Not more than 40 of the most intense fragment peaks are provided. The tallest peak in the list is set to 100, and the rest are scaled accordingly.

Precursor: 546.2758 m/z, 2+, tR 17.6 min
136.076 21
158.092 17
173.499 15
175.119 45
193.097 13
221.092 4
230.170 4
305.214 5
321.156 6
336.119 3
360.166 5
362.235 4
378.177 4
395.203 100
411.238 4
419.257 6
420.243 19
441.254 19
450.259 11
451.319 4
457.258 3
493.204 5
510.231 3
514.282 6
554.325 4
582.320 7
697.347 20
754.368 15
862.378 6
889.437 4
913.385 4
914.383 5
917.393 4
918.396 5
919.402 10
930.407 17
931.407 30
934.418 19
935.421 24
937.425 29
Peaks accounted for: 175.119 = y1, 395.203 = y3, 510.231 = y4, 362.235 = b1, 419.257 = b2, 582.320 = b3, 697.347 = b4, 754.368 = b5, 158.092 = y1-NH3, 321.156 = y2-NH3, 378.177 = y3-NH3, 493.204 = y4-NH3, 554.325 = a3, 193.097 = internal GY-CO, 221.092 = internal GY, 336.119 = internal GYD, 136.076 = immonium Y, 305.214 = intact tag
Interpretation: (+304.21)-GGYDGYR
Assignment confidence: 99%
Other possibilities: none close
Chemical formula: C42[13C]7H71N11[15N]2O15
Calculated monoisotopic mass: 1090.5368 Da
Cleavages seen: 6 of 6
Protein match: Caprin-1 (Caprin1, Q5M9G3)
Order not shown by the fragments: none

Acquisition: The sample was taken from Rattus norvegicus. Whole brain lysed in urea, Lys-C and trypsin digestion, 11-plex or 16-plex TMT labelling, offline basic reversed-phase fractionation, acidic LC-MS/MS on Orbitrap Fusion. Experimental condition: material: whole brain. Proteins were subjected to digestion with trypsin. Setup: Orbitrap Fusion, HCD.